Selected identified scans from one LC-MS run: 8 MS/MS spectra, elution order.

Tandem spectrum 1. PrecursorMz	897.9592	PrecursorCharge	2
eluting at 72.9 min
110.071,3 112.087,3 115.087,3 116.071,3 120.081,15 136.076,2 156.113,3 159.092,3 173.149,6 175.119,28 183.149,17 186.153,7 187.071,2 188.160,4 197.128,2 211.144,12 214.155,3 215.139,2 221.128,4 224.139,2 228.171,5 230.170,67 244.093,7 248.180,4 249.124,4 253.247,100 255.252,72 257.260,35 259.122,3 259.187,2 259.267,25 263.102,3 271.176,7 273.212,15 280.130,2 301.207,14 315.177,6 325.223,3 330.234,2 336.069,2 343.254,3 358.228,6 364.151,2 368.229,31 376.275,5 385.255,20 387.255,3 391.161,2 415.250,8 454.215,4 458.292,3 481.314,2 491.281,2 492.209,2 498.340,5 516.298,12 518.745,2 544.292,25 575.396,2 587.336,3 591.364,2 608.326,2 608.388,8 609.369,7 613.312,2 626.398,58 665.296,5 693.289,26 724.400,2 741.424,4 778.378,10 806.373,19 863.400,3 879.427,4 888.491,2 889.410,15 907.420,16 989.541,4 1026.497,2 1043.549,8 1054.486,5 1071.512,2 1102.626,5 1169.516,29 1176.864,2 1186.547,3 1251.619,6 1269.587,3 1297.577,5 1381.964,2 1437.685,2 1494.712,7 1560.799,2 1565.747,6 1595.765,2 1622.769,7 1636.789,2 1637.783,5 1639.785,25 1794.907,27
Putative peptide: [+229.1629]-AGGEC[+45.9877]LTFDQLPLR
Confidence in the match: good, 90%
Competing matches: none
From protein: 60S ribosomal protein L18 (KIW84_064091, A0A9D5AAL6); Location: 140-153; Species: Pisum sativum
Ion assignments: 230.170 [tag ion]; 626.398 [y5]; 368.229 [y3-NH3]; 1169.516 [b9]; 175.119 [y1]; 1794.907 [precursor]; 693.289 [b5]; 544.292 [b4]; 385.255 [y3]; 806.373 [b6]; 907.420 [b7]; 120.081 [Imm-F]; 889.410 [b7-H2O]; 273.212 [a1]; 301.207 [b1]; 516.298 [a4]; 778.378 [a6]; 415.250 [b3]; 271.176 [y2-NH3]; 609.369 [y5-NH3]; 244.093 [int(GGE)]; 1494.712 [y13]; 358.228 [b2]; 1251.619 [y10]; 1297.577 [b10]; 498.340 [y4]; 1102.626 [y9]; 1054.486 [b8]; 665.296 [a5]; 989.541 [y8]; 741.424 [y6]; 879.427 [a7]; 1269.587 [a10]; 112.087 [Imm-R-NH3]; 387.255 [a3]; 888.491 [y7]; 391.161 [int(FDQ)]; 481.314 [y4-NH3]; 1026.497 [a8]; 364.151 [int(TFD)]; 330.234 [a2]; 336.069 [int(GEC[+45.9877])]; 724.400 [y6-NH3]; 1437.685 [y12]; 492.209 [int(TFDQ)]

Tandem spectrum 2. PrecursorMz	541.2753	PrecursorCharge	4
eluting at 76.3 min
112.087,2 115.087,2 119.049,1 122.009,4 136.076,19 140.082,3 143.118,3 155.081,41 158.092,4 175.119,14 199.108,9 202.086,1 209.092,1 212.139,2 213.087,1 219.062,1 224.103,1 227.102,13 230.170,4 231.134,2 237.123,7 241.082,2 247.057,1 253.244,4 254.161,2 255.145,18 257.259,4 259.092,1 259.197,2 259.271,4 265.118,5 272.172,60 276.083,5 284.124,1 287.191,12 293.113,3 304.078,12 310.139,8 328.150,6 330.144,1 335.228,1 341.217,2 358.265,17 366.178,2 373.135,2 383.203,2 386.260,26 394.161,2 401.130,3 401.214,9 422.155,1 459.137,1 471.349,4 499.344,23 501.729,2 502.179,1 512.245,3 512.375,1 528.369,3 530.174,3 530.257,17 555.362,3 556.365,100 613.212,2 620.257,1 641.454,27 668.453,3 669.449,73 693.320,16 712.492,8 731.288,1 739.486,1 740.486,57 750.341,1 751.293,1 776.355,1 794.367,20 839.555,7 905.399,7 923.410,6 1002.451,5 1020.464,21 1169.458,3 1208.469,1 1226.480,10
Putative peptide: [+229.1629]-GVLGLAVPGC[+45.9877]PETYEEPR
Confidence in the match: good, 90%
Competing matches: none
Ion assignments: 556.365 [b4]; 669.449 [b5]; 272.172 [y2]; 740.486 [b6]; 155.081 [int(PG)]; 641.454 [a5]; 386.260 [b2]; 499.344 [b3]; 1020.464 [y8]; 794.367 [y6]; 136.076 [Imm-Y]; 255.145 [y2-NH3]; 358.265 [a2]; 530.257 [y4]; 693.320 [y5]; 175.119 [y1]; 227.102 [int(PE)]; 304.078 [int(PGC[+45.9877])]; 287.191 [b1]; 1226.480 [y10]; 199.108 [int(PE-CO)]; 401.214 [y3]; 310.139 [int(PET-H2O)]; 712.492 [a6]; 237.123 [int(TY-CO)]; 905.399 [y7-H2O]; 839.555 [b7]; 923.410 [y7]; 328.150 [int(PET)]; 1002.451 [y8-H2O]; 265.118 [int(TY)]; 158.092 [y1-NH3]; 471.349 [a3]; 230.170 [tag ion]; 293.113 [int(YE)]; 1169.458 [y9]; 512.245 [y4-H2O]; 401.130 [int(PGC[+45.9877]P)]; 530.174 [int(PGC[+45.9877]PE)]; 528.369 [a4]; 112.087 [Imm-R-NH3]; 341.217 [int(GLAV)]; 254.161 [y2-H2O]; 394.161 [int(ETY)]; 383.203 [y3-H2O]; 501.729 [y8-H2O 2+]; 241.082 [int(EE-H2O)]; 259.197 [a1]; 219.062 [int(C[+45.9877]P-CO)]; 776.355 [y6-H2O]; 620.257 [int(PETYE)]; 259.092 [int(EE)]; 209.092 [int(PE-H2O)]; 1208.469 [y10-H2O]; 247.057 [int(C[+45.9877]P)]; 422.155 [int(YEE)]

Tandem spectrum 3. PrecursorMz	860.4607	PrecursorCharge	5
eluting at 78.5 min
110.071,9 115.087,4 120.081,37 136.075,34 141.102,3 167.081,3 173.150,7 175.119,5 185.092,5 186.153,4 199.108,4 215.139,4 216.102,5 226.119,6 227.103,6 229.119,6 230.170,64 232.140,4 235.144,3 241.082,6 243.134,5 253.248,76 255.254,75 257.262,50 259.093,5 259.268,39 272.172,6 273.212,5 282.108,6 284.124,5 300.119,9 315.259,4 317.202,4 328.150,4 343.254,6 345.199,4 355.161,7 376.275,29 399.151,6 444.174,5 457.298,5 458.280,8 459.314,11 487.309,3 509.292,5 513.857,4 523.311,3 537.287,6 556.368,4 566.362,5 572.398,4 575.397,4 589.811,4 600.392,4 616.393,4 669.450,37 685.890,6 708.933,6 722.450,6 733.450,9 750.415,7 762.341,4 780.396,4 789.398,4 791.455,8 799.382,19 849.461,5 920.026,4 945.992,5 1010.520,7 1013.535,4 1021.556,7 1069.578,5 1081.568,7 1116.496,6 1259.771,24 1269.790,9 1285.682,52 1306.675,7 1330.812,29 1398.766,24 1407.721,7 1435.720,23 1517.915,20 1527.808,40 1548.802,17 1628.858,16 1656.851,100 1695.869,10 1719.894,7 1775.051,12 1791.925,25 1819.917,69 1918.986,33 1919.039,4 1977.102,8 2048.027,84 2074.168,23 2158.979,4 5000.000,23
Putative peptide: (tmt)-SGYFDEK(tmt)LEEYVEIPSDSGITFNEK(tmt)PIM(ox)K(tmt)
Confidence in the match: firm, 99%
Competing matches: none
Mass error: +3.3 ppm; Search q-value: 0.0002; From protein: 2,3-bisphosphoglycerate-independent phosphoglycerate mutase (KIW84_033850, A0A9D5B3P8); Location: 374-402; Species: Pisum sativum
Ion assignments: 1656.851 [b10]; 2048.027 [b13]; 1819.917 [b11]; 230.170 [tag ion]; 1285.682 [b7]; 1527.808 [b9]; 120.081 [Imm-F]; 669.450 [y4-CH4SO]; 136.075 [Imm-Y]; 1918.986 [b12]; 376.275 [y1]; 1791.925 [a11]; 1398.766 [b8]; 2074.168 [y15-CH4SO]; 1517.915 [y9-CH4SO]; 799.382 [b5]; 1628.858 [a10]; 1775.051 [y12-CH4SO]; 459.314 [y2-CH4SO]; 733.450 [y4]; 1269.790 [y7-CH4SO]; 300.119 [int(PSD)]; 1977.102 [y14-CH4SO]; 791.455 [y9 2+]; 537.287 [b3]; 282.108 [int(PSD-H2O)]; 1069.578 [y15 2+]; 509.292 [a3]; 444.174 [int(PSDSG)]; 920.026 [y12 2+]; 317.202 [b1]; 600.392 [int(EK(tmt)L)]; 572.398 [y3-CH4SO]; 523.311 [y2]

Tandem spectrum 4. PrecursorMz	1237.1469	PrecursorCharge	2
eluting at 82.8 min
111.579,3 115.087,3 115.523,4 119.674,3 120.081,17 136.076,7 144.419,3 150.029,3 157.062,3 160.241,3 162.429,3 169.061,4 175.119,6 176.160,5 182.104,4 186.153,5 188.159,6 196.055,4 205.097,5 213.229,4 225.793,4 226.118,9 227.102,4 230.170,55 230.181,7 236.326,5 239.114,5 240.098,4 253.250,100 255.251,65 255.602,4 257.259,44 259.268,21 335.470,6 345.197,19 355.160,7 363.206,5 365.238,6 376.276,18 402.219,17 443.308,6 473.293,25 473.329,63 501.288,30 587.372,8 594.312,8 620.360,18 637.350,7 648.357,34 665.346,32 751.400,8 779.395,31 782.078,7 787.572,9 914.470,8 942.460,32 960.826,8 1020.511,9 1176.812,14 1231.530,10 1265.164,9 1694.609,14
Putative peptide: (tmt)-DGVFMYFEDNAGVIVNPK(tmt)
Confidence in the match: firm, 99%
Competing matches: none
Mass error: +1.1 ppm; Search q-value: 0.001; From protein: 60S ribosomal protein L23A (KIW84_031938, A0A9D4W3X7); Location: 92-109; Species: Pisum sativum
Ion assignments: 473.329 [y2]; 230.170 [tag ion]; 648.357 [b4]; 942.460 [b6]; 779.395 [b5]; 501.288 [b3]; 473.293 [a3]; 345.197 [b1]; 620.360 [a4]; 376.276 [y1]; 402.219 [b2]; 120.081 [Imm-F]; 751.400 [a5]; 587.372 [y3]; 914.470 [a6]; 136.076 [Imm-Y]

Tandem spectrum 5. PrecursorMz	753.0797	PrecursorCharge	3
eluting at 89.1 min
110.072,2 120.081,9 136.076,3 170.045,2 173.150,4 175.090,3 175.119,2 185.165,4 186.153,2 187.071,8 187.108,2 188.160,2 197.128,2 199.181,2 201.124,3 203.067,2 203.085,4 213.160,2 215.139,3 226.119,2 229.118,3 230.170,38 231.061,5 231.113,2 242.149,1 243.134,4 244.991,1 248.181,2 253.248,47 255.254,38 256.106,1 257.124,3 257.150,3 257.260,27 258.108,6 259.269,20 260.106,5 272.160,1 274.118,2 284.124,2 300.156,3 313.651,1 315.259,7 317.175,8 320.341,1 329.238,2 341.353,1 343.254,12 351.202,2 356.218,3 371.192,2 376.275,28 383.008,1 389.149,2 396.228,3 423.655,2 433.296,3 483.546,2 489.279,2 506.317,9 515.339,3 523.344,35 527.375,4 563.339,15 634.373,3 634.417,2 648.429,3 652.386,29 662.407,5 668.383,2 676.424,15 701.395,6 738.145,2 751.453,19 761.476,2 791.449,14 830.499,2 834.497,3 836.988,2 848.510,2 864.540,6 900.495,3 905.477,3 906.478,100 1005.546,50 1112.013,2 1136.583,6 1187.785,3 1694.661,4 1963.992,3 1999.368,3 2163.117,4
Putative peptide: (tmt)-IYGLDDVMAGELVEFK(tmt)
Confidence in the match: firm, 99%
Competing matches: none
Mass error: +2.4 ppm; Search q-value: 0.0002
Ion assignments: 906.478 [b6]; 1005.546 [b7]; 230.170 [tag ion]; 523.344 [y2]; 652.386 [y3]; 376.275 [y1]; 751.453 [y4]; 676.424 [b4]; 563.339 [b3]; 791.449 [b5]; 343.254 [b1]; 120.081 [Imm-F]; 506.317 [b2]; 187.071 [int(GE)]; 315.259 [a1]; 1136.583 [b8]; 258.108 [int(AGE)]; 864.540 [y5]; 231.061 [int(DD)]; 260.106 [int(MAG)]; 185.165 [int(LV-CO)]; 203.085 [int(MA)]; 243.134 [int(EL)]; 201.124 [int(LD-CO)]; 215.139 [int(EL-CO)]; 229.118 [int(LD)]; 634.373 [y3-H2O]; 300.156 [int(GEL)]; 136.076 [Imm-Y]; 175.090 [int(MA-CO)]; 648.429 [a4]; 213.160 [int(LV)]; 371.192 [int(AGEL)]; 203.067 [int(DD-CO)]; 389.149 [int(MAGE)]

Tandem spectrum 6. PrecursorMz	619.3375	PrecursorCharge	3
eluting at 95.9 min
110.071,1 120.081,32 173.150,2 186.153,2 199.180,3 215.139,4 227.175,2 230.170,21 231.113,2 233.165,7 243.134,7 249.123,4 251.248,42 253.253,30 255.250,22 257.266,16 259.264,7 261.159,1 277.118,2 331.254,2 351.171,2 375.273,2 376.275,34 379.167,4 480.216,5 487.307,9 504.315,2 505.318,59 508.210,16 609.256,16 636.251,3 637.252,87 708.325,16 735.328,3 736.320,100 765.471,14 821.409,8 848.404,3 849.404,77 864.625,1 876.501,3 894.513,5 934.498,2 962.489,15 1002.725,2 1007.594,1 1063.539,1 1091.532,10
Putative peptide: [+229.1629]-C[+45.9877]EEVLLEFIEK[+229.1629]
Confidence in the match: good, 90%
Competing matches: none
From protein: Poly [ADP-ribose] polymerase (KIW84_074439, A0A9D4VTX5); Location: 497-507; Species: Pisum sativum
Ion assignments: 736.320 [b4]; 637.252 [b3]; 849.404 [b5]; 505.318 [y2]; 376.275 [y1]; 120.081 [Imm-F]; 230.170 [tag ion]; 508.210 [b2]; 609.256 [a3]; 708.325 [a4]; 962.489 [b6]; 765.471 [y4]; 1091.532 [b7]; 487.307 [y2-H2O]; 821.409 [a5]; 243.134 [int(LE)]; 233.165 [int(FI-CO)]; 894.513 [y5]; 480.216 [a2]; 379.167 [b1]; 249.123 [int(EF-CO)]; 215.139 [int(LE-CO)]; 199.180 [int(LL-CO)]; 876.501 [y5-H2O]; 277.118 [int(EF)]; 934.498 [a6]; 227.175 [int(LL)]; 351.171 [a1]; 1007.594 [y6]; 1063.539 [a7]; 261.159 [int(FI)]

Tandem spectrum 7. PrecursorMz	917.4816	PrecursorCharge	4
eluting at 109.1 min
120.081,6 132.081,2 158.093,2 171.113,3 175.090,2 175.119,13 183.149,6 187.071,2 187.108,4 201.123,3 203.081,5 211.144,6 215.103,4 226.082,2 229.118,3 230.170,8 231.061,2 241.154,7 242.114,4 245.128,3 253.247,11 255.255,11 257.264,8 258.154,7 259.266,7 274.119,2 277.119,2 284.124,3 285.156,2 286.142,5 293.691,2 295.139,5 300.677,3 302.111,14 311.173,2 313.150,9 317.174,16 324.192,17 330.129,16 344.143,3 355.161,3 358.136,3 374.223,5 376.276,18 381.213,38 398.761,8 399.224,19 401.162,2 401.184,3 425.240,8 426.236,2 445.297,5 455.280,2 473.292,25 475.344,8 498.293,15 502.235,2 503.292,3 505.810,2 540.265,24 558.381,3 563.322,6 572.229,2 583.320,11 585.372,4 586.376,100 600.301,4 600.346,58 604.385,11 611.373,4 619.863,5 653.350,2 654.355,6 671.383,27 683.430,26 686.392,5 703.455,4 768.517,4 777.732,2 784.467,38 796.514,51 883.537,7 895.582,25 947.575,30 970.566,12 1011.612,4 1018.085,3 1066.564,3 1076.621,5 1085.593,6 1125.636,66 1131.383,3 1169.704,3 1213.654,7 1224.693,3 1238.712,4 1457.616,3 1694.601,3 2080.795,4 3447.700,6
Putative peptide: (tmt)-GSVLPIVDDIMAVDWVADDVNGADSVLAPGSAIR
Confidence in the match: firm, 99%
Competing matches: none
Mass error: +4.3 ppm; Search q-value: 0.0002; From protein: Stress-response A/B barrel domain-containing protein (KIW84_040625, A0A9D4X7K7); Location: 128-161; Species: Pisum sativum
Ion assignments: 586.376 [b4]; 1125.636 [b9]; 600.346 [y6]; 796.514 [b6]; 784.467 [y8]; 671.383 [y7]; 683.430 [b5]; 895.582 [b7]; 473.292 [b3]; 540.265 [int(PIVDD)]; 330.129 [int(VDD)]; 302.111 [int(DW)]; 175.119 [y1]; 970.566 [y10]; 583.320 [y6-NH3]; 313.150 [int(APGS)]; 425.240 [int(PIVD)]; 230.170 [tag ion]; 883.537 [y9]; 1213.654 [y13]; 1085.593 [y11]; 654.355 [y7-NH3]; 211.144 [int(LP)]; 183.149 [int(LP-CO)]; 286.142 [int(AVD)]; 445.297 [a3]; 374.223 [b2]; 768.517 [a6]; 1238.712 [b10]; 215.103 [int(VD)]; 242.114 [int(PGS)]; 187.108 [int(SV)]; 358.136 [int(NGAD)]; 344.143 [int(DDI)]; 558.381 [a4]; 201.123 [int(DI-CO)]; 300.677 [y6 2+]; 401.184 [int(VDW)]; 503.292 [y5]; 229.118 [int(DI)]; 171.113 [int(AV)]; 231.061 [int(DD)]; 274.119 [int(DW-CO)]; 455.280 [b3-H2O]; 653.350 [int(PIVDDI)]; 158.093 [y1-NH3]; 187.071 [int(AD)]; 426.236 [int(PGSAI)]

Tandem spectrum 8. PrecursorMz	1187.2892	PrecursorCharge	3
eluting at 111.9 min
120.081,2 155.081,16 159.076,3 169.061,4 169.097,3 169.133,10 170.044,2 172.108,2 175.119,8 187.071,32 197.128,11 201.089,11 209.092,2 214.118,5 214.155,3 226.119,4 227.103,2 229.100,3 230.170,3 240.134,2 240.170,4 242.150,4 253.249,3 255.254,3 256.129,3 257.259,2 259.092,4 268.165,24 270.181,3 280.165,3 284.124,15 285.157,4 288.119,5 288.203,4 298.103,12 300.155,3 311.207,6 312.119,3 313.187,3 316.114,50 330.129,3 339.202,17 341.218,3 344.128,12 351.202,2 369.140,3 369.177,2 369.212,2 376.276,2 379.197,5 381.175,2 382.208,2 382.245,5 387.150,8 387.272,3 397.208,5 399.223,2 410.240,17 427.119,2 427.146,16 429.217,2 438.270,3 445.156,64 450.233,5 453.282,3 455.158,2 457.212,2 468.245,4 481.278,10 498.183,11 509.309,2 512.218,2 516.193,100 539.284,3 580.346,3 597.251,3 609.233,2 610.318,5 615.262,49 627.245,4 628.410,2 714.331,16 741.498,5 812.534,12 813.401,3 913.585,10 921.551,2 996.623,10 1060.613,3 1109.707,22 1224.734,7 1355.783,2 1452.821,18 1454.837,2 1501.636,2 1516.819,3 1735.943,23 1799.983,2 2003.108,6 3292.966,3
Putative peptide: (ac)-SGEEAVVVAEPVAAAAPGIPGEPMDIM(ox)TALQLVLR
Confidence in the match: good, 85%
Competing matches: something else [speculative, 15%]
Mass error: +4.0 ppm; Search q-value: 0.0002; From protein: 40S ribosomal protein S12 (KIW84_076957, A0A9D4VXW5); Location: 2-36; Species: Pisum sativum
Ion assignments: 516.193 [b5]; 445.156 [b4]; 316.114 [b3]; 615.262 [b6]; 187.071 [b2]; 268.165 [int(PVA)]; 1735.943 [y16-CH4SO]; 1109.707 [y10-CH4SO]; 1452.821 [y13-CH4SO]; 410.240 [int(PVAAA)]; 339.202 [int(PVAA)]; 155.081 [int(PG)]; 714.331 [b7]; 427.146 [b4-H2O]; 284.124 [int(PGE)]; 298.103 [b3-H2O]; 344.128 [int(PMD)]; 812.534 [y7]; 197.128 [int(PV)]; 498.183 [b5-H2O]; 201.089 [int(EA)]; 481.278 [int(PVAAAA)]; 169.133 [int(PV-CO)]; 913.585 [y8]; 996.623 [y9-CH4SO]; 175.119 [y1]; 387.150 [int(GEEA)]; 1224.734 [y11-CH4SO]; 2003.108 [y19-CH4SO]; 288.119 [a3]; 214.118 [int(AAA)]; 397.208 [int(VAEP)]; 741.498 [y6]; 288.203 [y2]; 242.150 [int(LQ)]; 169.061 [b2-H2O]; 259.092 [int(EE)]; 226.119 [int(APG)]; 627.245 [int(PGEPMD)]; 285.157 [int(AAAA)]; 159.076 [a2]; 813.401 [b8]; 300.155 [int(EAV)]; 312.119 [int(EEA-H2O)]; 1516.819 [y13]; 330.129 [int(EEA)]; 341.218 [int(QLV)]; 387.272 [y3]; 214.155 [int(LQ-CO)]; 597.251 [b6-H2O]; 169.097 [int(AP)]; 229.100 [int(PM)]; 1060.613 [y9]; 270.181 [int(AVV)]; 313.187 [int(ALQ)]; 399.223 [int(EAVV)]; 457.212 [int(PMDI)]; 381.175 [int(PGEP)]; 512.218 [int(PGEPM)]; 209.092 [int(EP-H2O)]; 227.103 [int(EP)]; 628.410 [y5]; 240.134 [int(AAP)]

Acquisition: The sample analysed here came from Lathyrus oleraceus subsp. oleraceus. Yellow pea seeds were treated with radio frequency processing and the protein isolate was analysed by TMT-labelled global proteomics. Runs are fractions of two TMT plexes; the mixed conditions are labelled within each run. Protein isolate from pea seeds, TMT labelling, fractionation into 8 fractions per plex, LC-MS/MS on Q Exactive. Recorded for this sample: material: seed protein isolate. Digested with trypsin. Data were collected on Q Exactive.